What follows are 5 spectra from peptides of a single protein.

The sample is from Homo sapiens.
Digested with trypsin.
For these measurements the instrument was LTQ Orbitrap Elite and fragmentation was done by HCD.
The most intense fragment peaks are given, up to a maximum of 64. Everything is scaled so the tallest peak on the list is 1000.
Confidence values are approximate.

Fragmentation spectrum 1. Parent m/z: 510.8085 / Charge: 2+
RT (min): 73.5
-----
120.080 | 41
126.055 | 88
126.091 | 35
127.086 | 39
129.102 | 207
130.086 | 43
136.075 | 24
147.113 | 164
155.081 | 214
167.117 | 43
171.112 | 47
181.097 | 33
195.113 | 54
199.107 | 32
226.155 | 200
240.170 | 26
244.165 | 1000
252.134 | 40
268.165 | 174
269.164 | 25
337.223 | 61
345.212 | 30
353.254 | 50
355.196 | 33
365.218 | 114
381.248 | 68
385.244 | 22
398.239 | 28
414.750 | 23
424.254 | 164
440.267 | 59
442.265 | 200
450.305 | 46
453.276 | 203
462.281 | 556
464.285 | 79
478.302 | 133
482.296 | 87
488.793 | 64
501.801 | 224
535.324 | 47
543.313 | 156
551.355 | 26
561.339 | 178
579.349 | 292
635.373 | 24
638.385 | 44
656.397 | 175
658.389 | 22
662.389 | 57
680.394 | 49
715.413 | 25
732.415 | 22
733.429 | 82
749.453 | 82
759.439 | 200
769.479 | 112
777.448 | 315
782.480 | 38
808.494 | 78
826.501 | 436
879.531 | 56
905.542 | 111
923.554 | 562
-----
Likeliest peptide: PPGLLTPTPK 99%
Fragment annotation: 147.113 y1, 244.165 y2, 345.212 y3, 442.265 y4, 543.313 y5, 656.397 y6, 769.479 y7, 385.244 y7^2, 826.501 y8, 923.554 y9, 462.281 y9^2, 195.113 b2, 252.134 b3, 365.218 b4, 478.302 b5, 579.349 b6, 777.448 b8, 129.102 y1-H2O, 130.086 y1-NH3, 226.155 y2-H2O, 424.254 y4-H2O, 638.385 y6-H2O, 808.494 y8-H2O, 905.542 y9-H2O, 453.276 y9-H2O^2, 561.339 b6-H2O, 658.389 b7-H2O, 759.439 b8-H2O, 167.117 a2, 337.223 a4, 450.305 a5, 551.355 a6, 749.453 a8, 501.801 p-H2O^2, 127.086 int PG-CO, 155.081 int PG, 171.112 int GL, 181.097 int TP-H2O, 199.107 int TP, 268.165 int PGL, 381.248 int PGLL, 482.296 int PGLLT

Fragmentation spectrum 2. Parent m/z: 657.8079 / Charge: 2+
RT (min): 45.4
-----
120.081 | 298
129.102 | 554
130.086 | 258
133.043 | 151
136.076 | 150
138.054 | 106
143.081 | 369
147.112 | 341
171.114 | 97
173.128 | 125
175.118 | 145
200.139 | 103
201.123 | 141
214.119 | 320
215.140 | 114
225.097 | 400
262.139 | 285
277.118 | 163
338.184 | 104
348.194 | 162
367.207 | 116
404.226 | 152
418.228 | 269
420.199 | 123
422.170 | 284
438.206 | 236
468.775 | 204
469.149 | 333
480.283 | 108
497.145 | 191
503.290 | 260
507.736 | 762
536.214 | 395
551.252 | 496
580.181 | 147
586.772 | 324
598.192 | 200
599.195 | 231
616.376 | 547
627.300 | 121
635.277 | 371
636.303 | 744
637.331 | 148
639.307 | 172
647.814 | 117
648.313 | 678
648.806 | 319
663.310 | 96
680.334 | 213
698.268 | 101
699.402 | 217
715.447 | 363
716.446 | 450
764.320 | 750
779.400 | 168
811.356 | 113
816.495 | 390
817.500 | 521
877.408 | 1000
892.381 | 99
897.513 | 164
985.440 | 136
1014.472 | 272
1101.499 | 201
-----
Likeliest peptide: [Carbamyl]-VASHLEVNC[Carbamidomethyl]DK 90%
Fragment annotation: 147.112 y1, 262.139 y2, 422.170 y3, 536.214 y4, 635.277 y5, 764.320 y6, 877.408 y7, 1014.472 y8, 507.736 y8^2, 1101.499 y9, 551.252 y9^2, 586.772 y10^2, 143.081 b1, 214.119 b2, 438.206 b4, 680.334 b6, 779.400 b7, 129.102 y1-H2O, 130.086 y1-NH3, 420.199 b4-H2O, 648.806 p-H2O^2, 225.097 int SH, 338.184 int SHL, 133.043 Imm-C(cam)

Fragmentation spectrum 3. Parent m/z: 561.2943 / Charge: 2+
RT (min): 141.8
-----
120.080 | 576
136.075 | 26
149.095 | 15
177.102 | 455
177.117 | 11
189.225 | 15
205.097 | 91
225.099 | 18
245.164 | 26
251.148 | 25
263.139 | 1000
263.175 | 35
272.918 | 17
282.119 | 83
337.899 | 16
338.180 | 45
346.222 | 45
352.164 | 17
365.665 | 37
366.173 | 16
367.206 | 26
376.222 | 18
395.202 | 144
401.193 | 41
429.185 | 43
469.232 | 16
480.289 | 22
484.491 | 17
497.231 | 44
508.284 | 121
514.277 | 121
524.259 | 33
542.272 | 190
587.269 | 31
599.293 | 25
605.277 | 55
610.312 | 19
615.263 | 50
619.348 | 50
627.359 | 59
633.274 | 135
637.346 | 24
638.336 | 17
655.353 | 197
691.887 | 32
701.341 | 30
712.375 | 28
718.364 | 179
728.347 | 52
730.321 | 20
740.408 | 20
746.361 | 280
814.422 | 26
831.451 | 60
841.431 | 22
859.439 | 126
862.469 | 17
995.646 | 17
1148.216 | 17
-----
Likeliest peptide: GFFGSHLLPF 95%
Fragment annotation: 263.139 y2, 376.222 y3, 205.097 b2, 352.164 b3, 633.274 b6, 746.361 b7, 859.439 b8, 615.263 b6-H2O, 728.347 b7-H2O, 841.431 b8-H2O, 177.102 a2, 605.277 a6, 718.364 a7, 831.451 a8, 225.099 int SH, 251.148 int HL, 282.119 int GSH, 338.180 int SHL, 395.202 int GSHL, 429.185 int FGSH, 120.080 Imm-F

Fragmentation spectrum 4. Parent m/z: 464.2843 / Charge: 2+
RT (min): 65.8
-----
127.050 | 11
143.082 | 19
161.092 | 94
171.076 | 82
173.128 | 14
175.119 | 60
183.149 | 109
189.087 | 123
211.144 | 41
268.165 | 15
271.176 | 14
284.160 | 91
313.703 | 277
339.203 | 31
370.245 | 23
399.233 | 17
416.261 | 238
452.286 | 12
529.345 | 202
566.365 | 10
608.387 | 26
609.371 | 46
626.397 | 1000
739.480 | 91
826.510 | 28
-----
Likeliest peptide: TSLPLGALR 99%
Fragment annotation: 175.119 y1, 416.261 y4, 529.345 y5, 626.397 y6, 313.703 y6^2, 739.480 y7, 370.245 y7^2, 826.510 y8, 189.087 b2, 271.176 y2-NH3, 399.233 y4-NH3, 609.371 y6-NH3, 171.076 b2-H2O, 284.160 b3-H2O, 161.092 a2, 183.149 int LP-CO, 211.144 int LP, 268.165 int PLG, 339.203 int PLGA, 452.286 int PLGAL

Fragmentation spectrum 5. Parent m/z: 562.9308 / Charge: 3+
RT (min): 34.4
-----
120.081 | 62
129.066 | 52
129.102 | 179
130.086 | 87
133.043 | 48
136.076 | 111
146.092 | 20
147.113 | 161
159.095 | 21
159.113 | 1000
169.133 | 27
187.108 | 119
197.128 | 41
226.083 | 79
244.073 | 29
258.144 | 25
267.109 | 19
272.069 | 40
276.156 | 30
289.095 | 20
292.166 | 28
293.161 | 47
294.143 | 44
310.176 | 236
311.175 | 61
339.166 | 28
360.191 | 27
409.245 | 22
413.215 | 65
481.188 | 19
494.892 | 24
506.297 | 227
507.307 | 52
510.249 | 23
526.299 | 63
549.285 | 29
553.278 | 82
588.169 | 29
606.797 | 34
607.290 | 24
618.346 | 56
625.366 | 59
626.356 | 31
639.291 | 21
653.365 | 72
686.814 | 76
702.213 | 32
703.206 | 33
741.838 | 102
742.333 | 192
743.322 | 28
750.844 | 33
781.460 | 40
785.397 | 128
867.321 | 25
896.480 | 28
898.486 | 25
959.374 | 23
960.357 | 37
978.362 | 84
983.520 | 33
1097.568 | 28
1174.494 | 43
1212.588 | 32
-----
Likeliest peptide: SVQC[Carbamidomethyl]DNSDKFPVYK 99%
Fragment annotation: 147.113 y1, 310.176 y2, 409.245 y3, 506.297 y4, 653.365 y5, 781.460 y6, 896.480 y7, 983.520 y8, 1097.568 y9, 549.285 y9^2, 1212.588 y10, 606.797 y10^2, 686.814 y11^2, 750.844 y12^2, 187.108 b2, 129.102 y1-H2O, 130.086 y1-NH3, 292.166 y2-H2O, 741.838 y12-H2O^2, 742.333 y12-NH3^2, 159.113 a2, 169.133 int PV-CO, 197.128 int PV, 289.095 int QC[Carbamidomethyl], 360.191 int PVY, 120.081 Imm-F, 133.043 Imm-C(cam), 136.076 Imm-Y

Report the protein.
Platelet glycoprotein Ib alpha chain (GP1BA, P07359).

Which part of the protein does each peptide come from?
VASHLEVNCDK (25-35), TSLPLGALR (129-137), PPGLLTPTPK (156-165), GFFGSHLLPF (206-215), SVQCDNSDKFPVYK (261-274).

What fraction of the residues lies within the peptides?
Together they cover 54 out of 652 residues (8%).